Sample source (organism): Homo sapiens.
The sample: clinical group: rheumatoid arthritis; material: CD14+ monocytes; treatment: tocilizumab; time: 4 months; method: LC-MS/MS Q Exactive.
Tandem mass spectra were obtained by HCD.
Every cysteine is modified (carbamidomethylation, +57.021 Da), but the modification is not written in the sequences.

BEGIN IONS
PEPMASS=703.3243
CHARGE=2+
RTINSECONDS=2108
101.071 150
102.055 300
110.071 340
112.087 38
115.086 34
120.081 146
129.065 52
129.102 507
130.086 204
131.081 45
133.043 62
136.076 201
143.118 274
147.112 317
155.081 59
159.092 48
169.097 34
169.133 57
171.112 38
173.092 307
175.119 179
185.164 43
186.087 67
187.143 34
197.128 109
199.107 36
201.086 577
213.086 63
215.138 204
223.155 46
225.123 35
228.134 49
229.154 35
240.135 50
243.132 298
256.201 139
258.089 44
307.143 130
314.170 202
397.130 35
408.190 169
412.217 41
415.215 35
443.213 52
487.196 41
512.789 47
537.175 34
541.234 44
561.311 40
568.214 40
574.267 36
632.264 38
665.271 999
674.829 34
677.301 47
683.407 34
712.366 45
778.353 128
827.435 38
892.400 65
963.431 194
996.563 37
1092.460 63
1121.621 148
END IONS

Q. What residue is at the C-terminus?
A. The residue is lysine (K).

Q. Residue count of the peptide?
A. Peptide length = 12 residues.

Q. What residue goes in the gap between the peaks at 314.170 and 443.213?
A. The residue matching the gap of 129.043 is glutamate (E), residue mass 129.043.

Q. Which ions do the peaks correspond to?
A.
  147.112 y(1) +K
  307.143 y(2) +C
  408.190 y(3) +T
  568.214 y(4) +C
  665.271 y(5) +P
  778.353 y(6) +L
  892.400 y(7) +N
  963.431 y(8) +A
  201.086 b(2) +AE
  314.170 b(3) +L
  443.213 b(4) +E
  129.102 y(1)-H2O
  130.086 y(1)-NH3
  173.092 a(2)
  415.215 a(4)
  186.087 int. AN
  215.138 int. EL-CO
  225.123 int. EL-H2O
  228.134 int. NL
  243.132 int. EL
  258.089 int. PC
  102.055 imm(E)
  133.043 imm(C(cam))

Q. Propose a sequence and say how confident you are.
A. AELEANLPCTCK
Estimated probability: 99%

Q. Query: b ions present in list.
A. b2, b3 and b4.

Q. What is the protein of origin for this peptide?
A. NEDD8-conjugating enzyme UBE2F (UBE2F, Q969M7), residues 42 to 53.